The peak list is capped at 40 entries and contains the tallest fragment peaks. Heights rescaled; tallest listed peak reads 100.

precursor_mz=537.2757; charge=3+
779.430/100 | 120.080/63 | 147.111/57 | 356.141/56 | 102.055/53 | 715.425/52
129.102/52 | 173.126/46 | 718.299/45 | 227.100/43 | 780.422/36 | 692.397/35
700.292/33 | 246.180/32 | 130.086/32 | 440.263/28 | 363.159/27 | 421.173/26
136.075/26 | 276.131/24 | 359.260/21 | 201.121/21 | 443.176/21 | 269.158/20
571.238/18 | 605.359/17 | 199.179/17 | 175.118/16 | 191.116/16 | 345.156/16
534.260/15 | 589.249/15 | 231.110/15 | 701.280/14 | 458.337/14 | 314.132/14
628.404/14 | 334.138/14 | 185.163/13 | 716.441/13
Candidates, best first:
* QFSPEEISSM(ox)VLVK: 0.99
Mods: oxidation on M10
Elemental formula: C71H116N16O24S
Mass error: -1.0 ppm
Cleavages seen: 11 of 13
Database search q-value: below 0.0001
Order not fixed by the main ion series: Q1-F2, P4-E5
Identified fragments: y1 = 147.11, y2 = 246.18, y3 = 359.26, y4 = 458.34, y5 = 605.36, y6 = 692.40, y7 = 779.43, b2 = 276.13, b3 = 363.16, b5 = 589.25, b6 = 718.30, y1-H2O = 129.10, y1-NH3 = 130.09, y7-CH4SO = 715.43, b3-H2O = 345.16, b5-H2O = 571.24, b6-H2O = 700.29, b6-NH3 = 701.28, int. IS-CO = 173.13, int. IS = 201.12, int. PE = 227.10, int. SPE = 314.13, int. SM(ox)V = 334.14, int. PEE = 356.14, int. SSM(ox)V = 421.17, int. SPEE = 443.18, immonium E = 102.06, immonium F = 120.08

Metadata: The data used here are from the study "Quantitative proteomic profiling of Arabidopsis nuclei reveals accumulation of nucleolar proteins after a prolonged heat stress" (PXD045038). Organism(s): Arabidopsis thaliana. Recorded for this sample: strain: Col-0; material: seedling nuclei; time: 15-day-old seedlings; medium: MS medium with 1% sucrose; extract: nuclear protein extract. Enzyme used for proteolysis: trypsin. Acquisition instrument: Q Exactive Plus.